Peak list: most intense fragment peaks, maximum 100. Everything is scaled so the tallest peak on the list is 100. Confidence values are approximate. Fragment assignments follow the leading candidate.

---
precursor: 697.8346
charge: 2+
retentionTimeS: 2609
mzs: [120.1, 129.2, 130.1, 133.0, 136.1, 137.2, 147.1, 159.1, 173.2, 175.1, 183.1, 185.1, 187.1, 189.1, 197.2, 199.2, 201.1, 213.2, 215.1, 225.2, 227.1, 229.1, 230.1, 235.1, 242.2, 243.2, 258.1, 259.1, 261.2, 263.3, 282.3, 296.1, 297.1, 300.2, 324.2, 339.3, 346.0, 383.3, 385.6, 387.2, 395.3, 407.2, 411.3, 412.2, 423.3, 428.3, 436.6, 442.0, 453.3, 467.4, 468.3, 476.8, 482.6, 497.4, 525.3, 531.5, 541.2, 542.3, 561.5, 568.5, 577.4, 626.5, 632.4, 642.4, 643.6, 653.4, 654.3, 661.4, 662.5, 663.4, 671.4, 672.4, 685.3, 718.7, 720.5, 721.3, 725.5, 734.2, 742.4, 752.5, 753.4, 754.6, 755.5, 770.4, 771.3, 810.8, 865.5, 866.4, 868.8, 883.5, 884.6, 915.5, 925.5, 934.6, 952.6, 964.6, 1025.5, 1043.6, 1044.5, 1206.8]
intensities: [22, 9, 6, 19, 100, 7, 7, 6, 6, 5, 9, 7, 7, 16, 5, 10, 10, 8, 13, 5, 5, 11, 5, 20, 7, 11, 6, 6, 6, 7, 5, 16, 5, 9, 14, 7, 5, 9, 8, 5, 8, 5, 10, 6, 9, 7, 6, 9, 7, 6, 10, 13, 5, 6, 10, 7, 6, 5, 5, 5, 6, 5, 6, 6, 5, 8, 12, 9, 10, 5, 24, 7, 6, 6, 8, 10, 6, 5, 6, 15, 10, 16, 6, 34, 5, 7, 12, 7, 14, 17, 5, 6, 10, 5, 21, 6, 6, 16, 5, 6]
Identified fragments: y2 +VA (189.1); b2 +QE (258.1); b4 +GL (428.3); b6 +GG (542.3); b7 +E (671.4); b8 +V (770.4); b9 +I (883.5); b10 +C[Carbamidomethyl] (1043.6); b4-NH3 (411.3); b5-H2O (467.4); b5-NH3 (468.3); b6-NH3 (525.3); b7-H2O (653.4); b7-NH3 (654.3); b8-H2O (752.5); b9-H2O (865.5); b10-H2O (1025.5); a8 (742.4); Y immonium (136.1); b7 isotope (672.4); b8 isotope (771.3); b9 isotope (884.6); b10 isotope (1044.5)
Sequence: QEGLGGEVIC[Carbamidomethyl]YVA (prob. 99%)
Formula: C60H95N15O21S | Calculated monoisotopic mass: 1393.6548 Da | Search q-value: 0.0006 | Neutral mass: 1393.655 Da | Residues the ladder does not order: Q1-E2, G3-L4, V12-A13

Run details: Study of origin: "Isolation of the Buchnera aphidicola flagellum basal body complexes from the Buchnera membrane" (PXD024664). The sample under study is from Buchnera aphidicola str. APS (Acyrthosiphon pisum). Tests a procedure to isolate flagellum basal body complexes from the membrane of the aphid endosymbiont Buchnera aphidicola. Samples were taken at five successive purification steps (lysate, pH 10, first spin, third spin, final pellet) and analysed by proteomics to follow the enrichment of flagellum-related proteins. Sample details: strain: APS (symbiont of Acyrthosiphon pisum); material: Buchnera cells isolated from pea aphids; host: Acyrthosiphon pisum line LSR1, 4th instar. Proteolysis was carried out with trypsin. Data were collected on Orbitrap Fusion. Fragments were measured at unit resolution, so match them within 0.5 m/z.